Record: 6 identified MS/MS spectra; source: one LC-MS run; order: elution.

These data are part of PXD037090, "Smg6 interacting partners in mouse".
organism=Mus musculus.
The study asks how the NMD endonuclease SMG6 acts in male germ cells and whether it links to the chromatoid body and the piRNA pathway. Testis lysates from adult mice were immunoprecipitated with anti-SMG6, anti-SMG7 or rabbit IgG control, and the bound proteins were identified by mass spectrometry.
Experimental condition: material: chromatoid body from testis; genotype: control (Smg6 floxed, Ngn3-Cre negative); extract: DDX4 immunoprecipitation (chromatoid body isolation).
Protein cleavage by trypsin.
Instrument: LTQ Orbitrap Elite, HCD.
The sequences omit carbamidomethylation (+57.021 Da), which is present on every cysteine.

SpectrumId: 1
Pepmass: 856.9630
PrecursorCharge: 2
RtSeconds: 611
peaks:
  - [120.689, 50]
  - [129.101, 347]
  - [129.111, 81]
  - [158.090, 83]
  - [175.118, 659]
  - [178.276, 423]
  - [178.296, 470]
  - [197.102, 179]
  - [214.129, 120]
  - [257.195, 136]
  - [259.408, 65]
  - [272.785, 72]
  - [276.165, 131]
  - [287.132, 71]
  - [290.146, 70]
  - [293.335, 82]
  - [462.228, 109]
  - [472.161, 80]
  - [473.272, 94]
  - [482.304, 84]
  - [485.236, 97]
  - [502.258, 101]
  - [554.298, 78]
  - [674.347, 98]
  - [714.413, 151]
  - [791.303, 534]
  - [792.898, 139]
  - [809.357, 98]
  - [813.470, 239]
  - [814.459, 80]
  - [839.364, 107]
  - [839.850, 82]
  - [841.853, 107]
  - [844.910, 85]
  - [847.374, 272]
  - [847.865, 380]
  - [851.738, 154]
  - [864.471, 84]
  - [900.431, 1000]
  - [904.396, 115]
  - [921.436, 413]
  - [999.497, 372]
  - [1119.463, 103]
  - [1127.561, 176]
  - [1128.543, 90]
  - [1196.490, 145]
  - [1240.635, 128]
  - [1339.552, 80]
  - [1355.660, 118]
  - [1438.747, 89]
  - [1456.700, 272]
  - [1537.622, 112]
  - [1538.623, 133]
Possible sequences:
#1 KKTDLQVPETAPETR [99%]
Matched intensity: 42%
Bond coverage: 11 of 14
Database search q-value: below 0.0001
Species: Mus musculus
Neutral mass: 1711.911 Da
Residues whose order the peaks leave open: P8-E9, T10-A11, P12-E13
Ion assignments: 129.111 is imm. R; 158.090 is y1-NH3; 175.118 is y1; 257.195 is b2; 276.165 is y2; 473.272 is b4; 485.236 is y4-NH3; 502.258 is y4; 674.347 is y6; 714.413 is b6; 792.898 is y14++; 813.470 is b7; 900.431 is y8; 999.497 is y9; 1127.561 is y10; 1240.635 is y11; 1355.660 is y12; 1456.700 is y13

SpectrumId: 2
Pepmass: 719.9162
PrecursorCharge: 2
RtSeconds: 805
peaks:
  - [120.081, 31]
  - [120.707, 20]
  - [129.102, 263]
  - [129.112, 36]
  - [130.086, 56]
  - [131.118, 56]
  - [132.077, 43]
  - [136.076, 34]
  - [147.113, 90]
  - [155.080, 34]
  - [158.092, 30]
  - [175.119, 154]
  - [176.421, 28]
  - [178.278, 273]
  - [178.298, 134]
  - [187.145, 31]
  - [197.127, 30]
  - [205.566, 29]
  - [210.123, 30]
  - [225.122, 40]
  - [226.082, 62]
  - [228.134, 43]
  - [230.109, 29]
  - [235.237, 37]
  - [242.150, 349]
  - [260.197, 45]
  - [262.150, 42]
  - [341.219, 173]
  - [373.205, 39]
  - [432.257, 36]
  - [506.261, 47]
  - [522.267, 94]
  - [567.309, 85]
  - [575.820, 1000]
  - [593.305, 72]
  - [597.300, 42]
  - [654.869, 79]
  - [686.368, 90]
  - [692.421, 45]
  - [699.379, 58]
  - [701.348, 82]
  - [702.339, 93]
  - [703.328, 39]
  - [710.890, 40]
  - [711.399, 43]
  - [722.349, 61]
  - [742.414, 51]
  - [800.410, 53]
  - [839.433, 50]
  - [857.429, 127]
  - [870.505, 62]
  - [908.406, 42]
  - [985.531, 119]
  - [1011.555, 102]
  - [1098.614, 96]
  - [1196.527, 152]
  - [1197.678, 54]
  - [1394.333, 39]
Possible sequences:
#1 IQVIKGNPEAEIK [99%]
Matched intensity: 33%
Bond coverage: 8 of 12
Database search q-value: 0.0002
Species: Mus musculus
Neutral mass: 1437.818 Da
Residues whose order the peaks leave open: I1-Q2, P8-E11
Ion assignments: 129.102 is y1-H2O; 130.086 is y1-NH3; 147.113 is y1; 225.122 is b2-NH3; 242.150 is b2; 260.197 is y2; 341.219 is b3; 654.869 is y12-NH3++; 686.368 is y6; 711.399 is precursor-NH3++; 800.410 is y7; 839.433 is y8-H2O; 857.429 is y8; 985.531 is y9; 1098.614 is y10; 1197.678 is y11

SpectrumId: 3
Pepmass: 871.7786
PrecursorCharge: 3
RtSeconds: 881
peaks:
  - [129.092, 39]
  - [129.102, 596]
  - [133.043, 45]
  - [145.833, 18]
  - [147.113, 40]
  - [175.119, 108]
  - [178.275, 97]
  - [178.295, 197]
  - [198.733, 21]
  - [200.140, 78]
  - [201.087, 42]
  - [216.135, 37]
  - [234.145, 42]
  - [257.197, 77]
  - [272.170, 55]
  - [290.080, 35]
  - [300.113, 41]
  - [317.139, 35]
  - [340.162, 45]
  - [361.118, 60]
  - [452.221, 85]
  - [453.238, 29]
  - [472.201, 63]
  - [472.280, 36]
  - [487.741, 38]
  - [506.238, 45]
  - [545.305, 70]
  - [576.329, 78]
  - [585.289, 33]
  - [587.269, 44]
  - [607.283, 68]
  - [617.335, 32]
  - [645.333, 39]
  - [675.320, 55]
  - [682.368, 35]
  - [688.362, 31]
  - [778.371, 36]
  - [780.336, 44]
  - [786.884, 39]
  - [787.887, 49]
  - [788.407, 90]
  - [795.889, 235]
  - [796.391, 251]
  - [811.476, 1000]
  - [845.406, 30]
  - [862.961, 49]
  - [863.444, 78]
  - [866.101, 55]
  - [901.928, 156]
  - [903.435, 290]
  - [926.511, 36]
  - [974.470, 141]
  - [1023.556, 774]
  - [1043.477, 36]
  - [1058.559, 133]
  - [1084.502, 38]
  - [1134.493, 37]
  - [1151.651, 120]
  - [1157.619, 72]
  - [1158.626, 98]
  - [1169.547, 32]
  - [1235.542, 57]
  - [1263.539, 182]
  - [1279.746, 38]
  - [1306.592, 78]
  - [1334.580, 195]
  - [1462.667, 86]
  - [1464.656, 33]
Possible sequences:
#1 CRLTSGIDACEAKKPDPNQLALR [99%]
Matched intensity: 66%
Bond coverage: 13 of 22
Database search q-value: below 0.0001
Species: Mus musculus
Neutral mass: 2612.314 Da
Residues whose order the peaks leave open: C1-R2, L3-G6, P17-L22
Ion assignments: 133.043 is a1; 175.119 is y1; 200.140 is int(AK); 201.087 is int(EA); 257.197 is int(KK); 290.080 is int(CE); 300.113 is b2-NH3; 317.139 is b2; 340.162 is int(PNQ); 361.118 is int(ACE); 452.221 is b8++; 487.741 is b9++; 576.329 is y10++; 675.320 is b6; 786.884 is b14-H2O++; 788.407 is b7; 795.889 is b14++; 796.391 is b14++ M+1; 811.476 is y7; 866.101 is precursor-NH3+++; 901.928 is b16++; 903.435 is b8; 926.511 is y8; 974.470 is b9; 1023.556 is y9; 1134.493 is b10; 1151.651 is y10; 1235.542 is a11; 1263.539 is b11; 1279.746 is y11; 1306.592 is a12; 1334.580 is b12; 1462.667 is b13

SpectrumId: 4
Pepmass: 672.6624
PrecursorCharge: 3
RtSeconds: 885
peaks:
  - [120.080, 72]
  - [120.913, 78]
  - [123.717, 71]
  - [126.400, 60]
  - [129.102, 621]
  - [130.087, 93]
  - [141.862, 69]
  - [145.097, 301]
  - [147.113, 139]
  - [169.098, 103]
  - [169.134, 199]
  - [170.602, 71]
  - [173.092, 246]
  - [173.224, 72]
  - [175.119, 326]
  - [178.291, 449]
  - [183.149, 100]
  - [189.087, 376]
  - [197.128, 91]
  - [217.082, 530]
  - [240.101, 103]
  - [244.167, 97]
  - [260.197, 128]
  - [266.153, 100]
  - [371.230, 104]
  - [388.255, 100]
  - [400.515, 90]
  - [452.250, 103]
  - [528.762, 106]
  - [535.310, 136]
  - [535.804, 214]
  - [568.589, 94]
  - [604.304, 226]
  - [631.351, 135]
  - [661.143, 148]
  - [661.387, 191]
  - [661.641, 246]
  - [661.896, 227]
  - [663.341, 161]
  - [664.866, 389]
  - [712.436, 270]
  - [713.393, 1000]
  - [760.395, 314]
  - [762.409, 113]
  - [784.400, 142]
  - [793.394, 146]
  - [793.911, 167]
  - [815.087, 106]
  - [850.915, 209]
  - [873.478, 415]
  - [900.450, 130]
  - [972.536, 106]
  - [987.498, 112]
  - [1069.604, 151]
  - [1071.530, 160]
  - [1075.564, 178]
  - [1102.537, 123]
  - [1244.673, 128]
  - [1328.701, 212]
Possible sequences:
#1 SEVDCPPGVTKEITAGAER [90%]
Matched intensity: 36%
Bond coverage: 8 of 18
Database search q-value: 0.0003
Species: Mus musculus
Neutral mass: 2014.965 Da
Residues whose order the peaks leave open: S1-E2, P7-V9, T10-I13, T14-E18
Ion assignments: 175.119 is y1; 189.087 is a2; 217.082 is b2; 371.230 is int(KEI); 452.250 is int(PPGVT); 604.304 is y6; 664.866 is y13++; 713.393 is y14++; 784.400 is y15-H2O++; 793.394 is y15++; 850.915 is y16++; 900.450 is y17++; 1075.564 is y10; 1328.701 is y13

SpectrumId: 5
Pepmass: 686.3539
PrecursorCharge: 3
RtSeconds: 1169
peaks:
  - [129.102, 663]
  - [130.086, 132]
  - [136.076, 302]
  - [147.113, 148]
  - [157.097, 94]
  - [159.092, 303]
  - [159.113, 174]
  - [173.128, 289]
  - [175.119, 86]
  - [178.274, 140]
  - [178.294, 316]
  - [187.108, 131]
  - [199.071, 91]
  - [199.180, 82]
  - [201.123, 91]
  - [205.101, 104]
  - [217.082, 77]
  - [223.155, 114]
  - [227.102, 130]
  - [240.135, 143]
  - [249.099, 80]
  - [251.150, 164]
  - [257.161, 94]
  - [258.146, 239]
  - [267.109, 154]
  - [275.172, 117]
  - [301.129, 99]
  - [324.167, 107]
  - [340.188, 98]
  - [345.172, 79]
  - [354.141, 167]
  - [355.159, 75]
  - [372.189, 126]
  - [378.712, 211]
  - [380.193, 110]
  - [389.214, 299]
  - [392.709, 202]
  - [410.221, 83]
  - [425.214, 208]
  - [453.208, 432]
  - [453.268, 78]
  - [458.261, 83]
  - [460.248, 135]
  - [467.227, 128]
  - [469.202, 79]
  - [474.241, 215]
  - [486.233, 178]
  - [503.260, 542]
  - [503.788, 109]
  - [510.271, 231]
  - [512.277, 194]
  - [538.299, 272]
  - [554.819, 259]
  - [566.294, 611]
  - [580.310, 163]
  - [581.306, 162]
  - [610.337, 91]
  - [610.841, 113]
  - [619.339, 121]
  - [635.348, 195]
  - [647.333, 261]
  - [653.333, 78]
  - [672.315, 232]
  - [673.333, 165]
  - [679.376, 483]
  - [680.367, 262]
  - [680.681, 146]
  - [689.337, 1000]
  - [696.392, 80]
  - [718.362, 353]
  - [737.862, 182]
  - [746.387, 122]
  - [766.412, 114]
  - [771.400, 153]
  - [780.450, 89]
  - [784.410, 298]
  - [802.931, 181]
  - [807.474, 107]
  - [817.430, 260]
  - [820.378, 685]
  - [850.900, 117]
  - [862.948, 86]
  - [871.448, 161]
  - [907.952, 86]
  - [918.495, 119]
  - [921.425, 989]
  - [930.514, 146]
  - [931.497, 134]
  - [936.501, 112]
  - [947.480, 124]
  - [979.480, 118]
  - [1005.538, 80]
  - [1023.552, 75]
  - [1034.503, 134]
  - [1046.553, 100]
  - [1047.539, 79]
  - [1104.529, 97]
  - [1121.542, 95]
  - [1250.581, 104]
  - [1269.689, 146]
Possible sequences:
#1 VSEHILKESLTMWNNQK [99%]
Matched intensity: 67%
Bond coverage: 16 of 16
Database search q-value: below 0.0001
Neutral mass: 2056.040 Da
Residues whose order the peaks leave open: none
Ion assignments: 129.102 is y1-H2O; 130.086 is y1-NH3; 147.113 is y1; 159.092 is imm. W; 159.113 is a2; 173.128 is int(SL-CO); 187.108 is b2; 199.071 is int(SE-H2O); 201.123 is int(SL); 217.082 is int(SE); 223.155 is int(HI-CO); 249.099 is int(EH-H2O); 251.150 is int(HI); 257.161 is y2-H2O; 258.146 is y2-NH3; 267.109 is int(EH); 275.172 is y2; 301.129 is int(WN); 340.188 is b6++; 345.172 is y5++; 354.141 is int(SEH); 372.189 is y3-NH3; 380.193 is int(EHI); 389.214 is y3; 425.214 is a4; 453.208 is b4; 458.261 is int(LKES); 460.248 is b8-NH3++; 467.227 is int(SEHI); 486.233 is y4-NH3; 503.260 is y4; 512.277 is b9++; 538.299 is a5; 566.294 is b5; 581.306 is y14+++; 610.337 is b11-H2O++; 610.841 is b11-H2O++ M+1; 619.339 is b11++; 653.333 is y16+++; 672.315 is y5-NH3; 679.376 is b6; 680.681 is precursor-NH3+++; 689.337 is y5; 737.862 is y12-NH3++; 746.387 is y12++; 802.931 is y13++; 807.474 is b7; 820.378 is y6; 862.948 is y14-NH3++; 871.448 is y14++; 918.495 is b8-H2O; 921.425 is y7; 936.501 is b8; 979.480 is y16++; 1005.538 is b9-H2O; 1023.552 is b9; 1034.503 is y8; 1104.529 is y9-NH3; 1121.542 is y9; 1250.581 is y10

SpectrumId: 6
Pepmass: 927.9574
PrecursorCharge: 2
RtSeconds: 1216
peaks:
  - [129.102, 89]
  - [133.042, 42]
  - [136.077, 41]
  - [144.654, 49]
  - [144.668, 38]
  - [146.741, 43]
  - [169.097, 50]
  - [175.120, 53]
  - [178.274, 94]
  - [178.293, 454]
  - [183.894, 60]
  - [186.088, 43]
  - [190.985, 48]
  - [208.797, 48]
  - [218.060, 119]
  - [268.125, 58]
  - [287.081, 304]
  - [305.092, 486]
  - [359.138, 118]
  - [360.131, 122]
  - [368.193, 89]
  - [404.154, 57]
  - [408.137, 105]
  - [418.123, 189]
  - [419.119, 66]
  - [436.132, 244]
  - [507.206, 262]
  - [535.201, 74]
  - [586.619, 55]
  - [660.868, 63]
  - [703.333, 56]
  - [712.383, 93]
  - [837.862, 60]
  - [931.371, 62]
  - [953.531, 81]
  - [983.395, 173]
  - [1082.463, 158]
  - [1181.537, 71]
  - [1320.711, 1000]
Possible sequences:
#1 CGSMVPAAQLQSTYTLK [90%]
Matched intensity: 63%
Bond coverage: 6 of 16
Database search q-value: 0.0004
Species: Mus musculus
Neutral mass: 1853.900 Da
Residues whose order the peaks leave open: C1-G2, P6-Q9, L10-Q11, S12-K17
Ion assignments: 129.102 is y1-H2O; 133.042 is a1; 136.077 is imm. Y; 169.097 is int(PA); 218.060 is b2; 287.081 is b3-H2O; 305.092 is b3; 368.193 is int(PAAQ); 408.137 is a4; 418.123 is b4-H2O; 436.132 is b4; 507.206 is a5; 535.201 is b5; 660.868 is y12++; 712.383 is y6; 953.531 is y8; 1320.711 is y12